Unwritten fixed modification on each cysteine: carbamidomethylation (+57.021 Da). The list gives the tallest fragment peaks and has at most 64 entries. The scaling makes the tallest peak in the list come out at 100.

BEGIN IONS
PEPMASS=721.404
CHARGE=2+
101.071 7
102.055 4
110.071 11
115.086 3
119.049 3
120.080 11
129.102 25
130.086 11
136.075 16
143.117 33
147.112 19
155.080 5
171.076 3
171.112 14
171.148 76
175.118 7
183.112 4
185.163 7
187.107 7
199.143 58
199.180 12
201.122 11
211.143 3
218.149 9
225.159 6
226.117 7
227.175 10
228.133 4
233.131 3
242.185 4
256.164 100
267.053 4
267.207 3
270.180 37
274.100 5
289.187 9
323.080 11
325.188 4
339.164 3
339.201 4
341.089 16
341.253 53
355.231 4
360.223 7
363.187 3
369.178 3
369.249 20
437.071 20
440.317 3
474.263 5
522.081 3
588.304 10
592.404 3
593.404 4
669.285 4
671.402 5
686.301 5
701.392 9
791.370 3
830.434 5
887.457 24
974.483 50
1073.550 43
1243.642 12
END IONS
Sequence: VVGIVSGELNNAAAK (0.99)
Modifications: none
Molecular formula: C62H108N18O21
Matched intensity: 73%
Bond coverage: 13 of 14
Source protein: serine--tRNA ligase (DASC09_045240, A0AAV5QRX1)
Location: 336-350
Neutral mass: 1440.793 Da
Residues the ladder does not order: none
Explained peaks:
102.055,E immonium
129.102,y1-H2O+
130.086,y1-NH3+
143.117,GI-CO internal
147.112,y1+
171.112,GI internal
171.148,a2+
187.107,VS internal
199.143,b2+
201.122,y2-NH3+
218.149,y2+
228.133,LN internal
256.164,b3+
270.180,VGI internal
274.100,SGE internal
289.187,y3+
341.253,a4+
360.223,y4+
369.249,b4+
474.263,y5+
588.304,y6+
701.392,y7+
830.434,y8+
887.457,y9+
974.483,y10+
1073.550,y11+

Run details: Digest: trypsin. Spectrometer: Q Exactive. Multiply charged fragments may be listed at their singly charged m/z, since the data were charge-deconvoluted.